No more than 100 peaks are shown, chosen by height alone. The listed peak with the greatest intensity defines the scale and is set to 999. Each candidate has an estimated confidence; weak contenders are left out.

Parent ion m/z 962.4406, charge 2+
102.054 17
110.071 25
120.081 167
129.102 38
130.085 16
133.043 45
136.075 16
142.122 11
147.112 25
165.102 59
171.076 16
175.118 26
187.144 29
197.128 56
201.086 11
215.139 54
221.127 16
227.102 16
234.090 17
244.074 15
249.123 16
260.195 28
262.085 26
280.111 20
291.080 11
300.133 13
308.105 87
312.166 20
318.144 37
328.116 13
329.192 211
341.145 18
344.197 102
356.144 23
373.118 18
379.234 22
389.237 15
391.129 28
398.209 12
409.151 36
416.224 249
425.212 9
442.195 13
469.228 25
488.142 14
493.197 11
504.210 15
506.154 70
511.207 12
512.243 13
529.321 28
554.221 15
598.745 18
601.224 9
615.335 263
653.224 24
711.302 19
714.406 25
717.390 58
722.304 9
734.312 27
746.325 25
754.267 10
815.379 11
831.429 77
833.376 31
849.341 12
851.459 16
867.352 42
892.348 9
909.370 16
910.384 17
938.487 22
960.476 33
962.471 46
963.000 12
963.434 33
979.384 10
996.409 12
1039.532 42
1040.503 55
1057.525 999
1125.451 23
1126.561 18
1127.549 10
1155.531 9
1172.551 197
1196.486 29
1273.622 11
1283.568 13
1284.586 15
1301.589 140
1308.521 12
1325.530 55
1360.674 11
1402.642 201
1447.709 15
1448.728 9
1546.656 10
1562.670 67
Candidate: LTFC(cam)TEDPENTSISPGR
Est. probability: 0.99
Modifications: carbamidomethylation on C4
Chemical formula: C80H126N22O31S
Monoisotopic mass: 1922.8680 Da
Share of listed intensity explained: 70%
Bond coverage: 12 of 16
Peak identities: 102.054 -> E immonium; 120.081 -> F immonium; 133.043 -> C(cam) immonium; 175.118 -> y1; 187.144 -> a2; 197.128 -> b2-H2O; 215.139 -> b2; 221.127 -> int. TF-CO; 227.102 -> int. PE; 234.090 -> int. C(cam)T-CO; 244.074 -> int. C(cam)T-H2O; 249.123 -> int. TF; 262.085 -> int. C(cam)T; 280.111 -> int. FC(cam)-CO; 308.105 -> int. FC(cam); 312.166 -> y3-NH3; 329.192 -> y3; 341.145 -> int. PEN; 344.197 -> b3-H2O; 373.118 -> int. C(cam)TE-H2O; 391.129 -> int. C(cam)TE; 398.209 -> y4-H2O; 409.151 -> int. TFC(cam); 416.224 -> y4; 442.195 -> int. PENT; 506.154 -> int. C(cam)TED; 717.390 -> y7; 734.312 -> b6-H2O; 831.429 -> y8; 849.341 -> b7-H2O; 867.352 -> b7; 960.476 -> y9; 1040.503 -> y10-NH3; 1057.525 -> y10; 1155.531 -> y11-NH3; 1172.551 -> y11; 1301.589 -> y12; 1402.642 -> y13; 1562.670 -> y14

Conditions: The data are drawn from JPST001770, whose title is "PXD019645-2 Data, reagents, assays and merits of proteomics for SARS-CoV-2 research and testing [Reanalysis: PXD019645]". The digesting enzyme was trypsin. Which instrument? Orbitrap Fusion Lumos.